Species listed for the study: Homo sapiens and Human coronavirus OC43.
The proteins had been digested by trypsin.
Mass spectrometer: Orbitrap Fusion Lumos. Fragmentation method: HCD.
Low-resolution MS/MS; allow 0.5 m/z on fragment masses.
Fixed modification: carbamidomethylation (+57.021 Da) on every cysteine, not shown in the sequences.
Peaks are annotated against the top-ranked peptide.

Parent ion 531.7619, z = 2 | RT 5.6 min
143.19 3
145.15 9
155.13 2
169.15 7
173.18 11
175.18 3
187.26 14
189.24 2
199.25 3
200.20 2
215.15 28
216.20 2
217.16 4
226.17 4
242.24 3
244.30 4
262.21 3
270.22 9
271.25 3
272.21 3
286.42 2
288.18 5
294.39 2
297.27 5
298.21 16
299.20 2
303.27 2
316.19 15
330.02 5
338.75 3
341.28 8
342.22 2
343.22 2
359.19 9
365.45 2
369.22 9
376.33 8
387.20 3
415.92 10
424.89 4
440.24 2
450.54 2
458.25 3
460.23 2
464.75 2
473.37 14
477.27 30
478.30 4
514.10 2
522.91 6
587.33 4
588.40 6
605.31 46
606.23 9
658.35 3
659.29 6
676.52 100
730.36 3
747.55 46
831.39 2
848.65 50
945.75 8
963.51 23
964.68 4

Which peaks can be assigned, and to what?
175.18: y1 +R
262.21: y2 +S
376.33: y3 +N
477.27: y4 +T
605.31: y5 +Q
303.27: y5(2+)
676.52: y6 +A
338.75: y6(2+)
747.55: y7 +A
848.65: y8 +T
424.89: y8(2+)
963.51: y9 +D
215.15: b2 +VD
316.19: b3 +T
387.20: b4 +A
458.25: b5 +A
460.23: y4-NH3
587.33: y5-H2O
588.40: y5-NH3
658.35: y6-H2O
730.36: y7-NH3
415.92: y8-H2O(2+)
473.37: y9-H2O(2+)
298.21: b3-H2O
369.22: b4-H2O
440.24: b5-H2O
187.26: a2
288.18: a3
359.19: y3-NH3 or a4
522.91: p-H2O(2+)
478.30: y4+i
606.23: y5+i
964.68: y9+i

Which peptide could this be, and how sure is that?
VDTAAQTNSR [almost certain]

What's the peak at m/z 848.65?
The signal at m/z 848.65 corresponds to y8, namely the last 8 residues (TAAQTNSR), charge 1+.